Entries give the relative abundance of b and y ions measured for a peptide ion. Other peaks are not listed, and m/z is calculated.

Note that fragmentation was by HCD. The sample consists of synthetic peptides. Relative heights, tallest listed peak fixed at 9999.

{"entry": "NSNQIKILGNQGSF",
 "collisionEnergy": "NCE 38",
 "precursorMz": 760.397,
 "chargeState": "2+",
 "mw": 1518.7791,
 "peak_list": [[166.086, 9999, "y1"], [202.082, 7299, "b2"], [253.118, 5000, "y2"], [310.140, 300, "y3"], [316.125, 3601, "b3"], [438.198, 800, "y4"], [444.184, 9701, "b4"], [541.801, 200, "b10++"], [552.241, 200, "y5"], [557.268, 3999, "b5"], [609.263, 300, "y6"], [634.341, 100, "b12++"], [685.363, 700, "b6"], [722.347, 300, "y7"], [798.447, 3200, "b7"], [911.531, 1100, "b8"], [963.526, 1200, "y9"], [968.552, 400, "b9"], [1076.610, 200, "y10"], [1082.595, 400, "b10"]]}

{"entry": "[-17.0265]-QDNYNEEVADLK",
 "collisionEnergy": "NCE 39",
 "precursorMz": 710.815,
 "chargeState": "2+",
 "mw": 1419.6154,
 "peak_list": [[147.113, 8398, "y1"], [227.066, 3601, "b2"], [260.197, 9999, "y2"], [341.109, 9501, "b3"], [375.224, 3501, "y3"], [446.261, 5297, "y4"], [504.173, 2600, "b4"], [545.329, 2500, "y5"], [674.372, 1700, "y6"], [747.258, 1100, "b6"], [803.415, 2099, "y7"], [917.457, 1500, "y8"]]}

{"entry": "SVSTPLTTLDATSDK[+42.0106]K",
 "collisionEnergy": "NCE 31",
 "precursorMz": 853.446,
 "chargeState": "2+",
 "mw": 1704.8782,
 "peak_list": [[147.113, 400, "y1"], [187.108, 5297, "b2"], [274.140, 1100, "b3"], [317.218, 3100, "y2"], [375.187, 300, "b4"], [432.245, 600, "y3"], [472.240, 100, "b5"], [519.277, 1600, "y4"], [620.325, 1800, "y5"], [666.356, 4499, "y12++"], [691.362, 2900, "y6"], [716.880, 800, "y13++"], [806.389, 3899, "y7"], [919.473, 2700, "y8"], [1020.521, 4099, "y9"], [1121.568, 5497, "y10"], [1234.652, 1600, "y11"], [1331.705, 9999, "y12"], [1432.753, 400, "y13"], [1519.785, 1100, "y14"]]}

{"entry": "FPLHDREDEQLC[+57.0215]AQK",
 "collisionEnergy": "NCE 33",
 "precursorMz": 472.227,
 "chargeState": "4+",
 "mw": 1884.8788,
 "peak_list": [[147.113, 3501, "y1"], [245.128, 1600, "b2"], [253.623, 600, "y4++"], [275.171, 1400, "y2"], [310.165, 300, "y5++"], [346.208, 3501, "y3"], [380.509, 300, "b9+++"], [495.271, 200, "b4"], [505.738, 3899, "b8++"], [506.239, 9999, "y4"], [510.232, 500, "y12+++"], [560.751, 2300, "y9++"], [570.259, 3899, "b9++"], [580.277, 500, "y14+++"], [610.298, 400, "b5"], [619.323, 2199, "y5"], [634.289, 5800, "b10++"], [638.801, 200, "y10++"], [690.831, 500, "b11++"], [696.315, 400, "y11++"], [747.382, 700, "y6"], [764.844, 600, "y12++"], [821.386, 200, "y13++"], [1010.469, 300, "b8"], [1120.494, 200, "y9"], [1139.512, 600, "b9"], [1267.570, 200, "b10"]]}

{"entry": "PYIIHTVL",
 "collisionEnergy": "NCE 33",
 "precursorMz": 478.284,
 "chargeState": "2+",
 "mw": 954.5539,
 "peak_list": [[132.102, 1448, "y1"], [231.170, 2895, "y2"], [261.123, 6708, "b2"], [312.679, 9999, "b5++"], [363.203, 9076, "b6++"], [374.207, 4736, "b3"], [469.277, 5922, "y4"], [487.292, 2236, "b4"], [624.350, 3288, "b5"], [695.445, 2763, "y6"], [858.508, 2895, "y7"]]}

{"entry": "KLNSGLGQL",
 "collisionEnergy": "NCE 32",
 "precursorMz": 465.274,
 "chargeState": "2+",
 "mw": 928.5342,
 "peak_list": [[132.102, 8280, "y1"], [317.182, 606, "y3"], [335.698, 808, "b7++"], [356.229, 1212, "b3"], [443.261, 808, "b4"], [500.283, 7070, "b5"], [613.367, 9999, "b6"], [670.388, 4848, "b7"], [798.447, 5048, "b8"]]}

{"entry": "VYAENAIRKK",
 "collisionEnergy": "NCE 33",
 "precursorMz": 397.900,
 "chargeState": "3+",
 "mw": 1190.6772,
 "peak_list": [[147.113, 1817, "y1"], [263.139, 909, "b2"], [275.208, 909, "y2"], [308.219, 606, "y5++"], [365.240, 2121, "y6++"], [429.761, 2121, "y7++"], [431.309, 2424, "y3"], [465.280, 4848, "y8++"], [544.393, 3635, "y4"], [546.812, 2121, "y9++"], [615.430, 4545, "y5"], [729.473, 9999, "y6"], [858.516, 5454, "y7"], [929.553, 2424, "y8"]]}